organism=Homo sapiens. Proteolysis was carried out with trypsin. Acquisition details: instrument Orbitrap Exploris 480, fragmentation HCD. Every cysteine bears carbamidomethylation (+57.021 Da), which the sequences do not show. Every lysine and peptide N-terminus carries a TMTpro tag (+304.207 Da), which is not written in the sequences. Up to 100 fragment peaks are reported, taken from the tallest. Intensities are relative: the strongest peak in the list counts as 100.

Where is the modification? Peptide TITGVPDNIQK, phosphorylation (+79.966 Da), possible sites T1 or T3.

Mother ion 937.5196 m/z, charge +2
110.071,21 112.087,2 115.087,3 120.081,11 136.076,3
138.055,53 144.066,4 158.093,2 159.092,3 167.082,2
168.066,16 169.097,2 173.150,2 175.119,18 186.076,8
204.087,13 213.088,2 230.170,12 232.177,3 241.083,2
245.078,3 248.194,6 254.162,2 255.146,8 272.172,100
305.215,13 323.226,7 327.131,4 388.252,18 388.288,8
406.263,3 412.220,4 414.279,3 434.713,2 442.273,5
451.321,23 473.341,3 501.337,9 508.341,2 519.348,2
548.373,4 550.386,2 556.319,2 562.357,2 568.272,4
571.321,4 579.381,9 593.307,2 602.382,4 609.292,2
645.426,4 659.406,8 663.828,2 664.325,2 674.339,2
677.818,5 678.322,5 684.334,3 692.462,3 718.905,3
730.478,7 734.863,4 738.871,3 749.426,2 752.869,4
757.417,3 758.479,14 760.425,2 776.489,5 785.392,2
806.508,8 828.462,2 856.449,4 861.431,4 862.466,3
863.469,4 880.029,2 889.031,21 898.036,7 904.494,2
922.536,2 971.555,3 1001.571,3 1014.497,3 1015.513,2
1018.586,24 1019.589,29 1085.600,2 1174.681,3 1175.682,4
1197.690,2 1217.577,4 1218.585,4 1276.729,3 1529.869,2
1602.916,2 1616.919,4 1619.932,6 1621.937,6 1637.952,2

The assignment to T3 agrees with b1 at 406.263 and b2 at 519.348, while the assignment to T1 does not. The peptide is TIT[+79.9663]GVPDNIQK, with the modification on T3.

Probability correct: 95%
Explained peaks:
305.215 cleaved tag
406.263 b1
451.321 y1
501.337 b2-H2O
519.348 b2
562.357 y2-NH3
579.381 y2
602.382 b3-H3PO4
659.406 b4-H3PO4
692.462 y3
758.479 b5-H3PO4
806.508 y4
828.462 a5
856.449 b5
1001.571 y6-NH3
1018.586 y6
1019.589 y6 M+1
1174.681 y8
1175.682 y8 M+1
1197.690 b9-H3PO4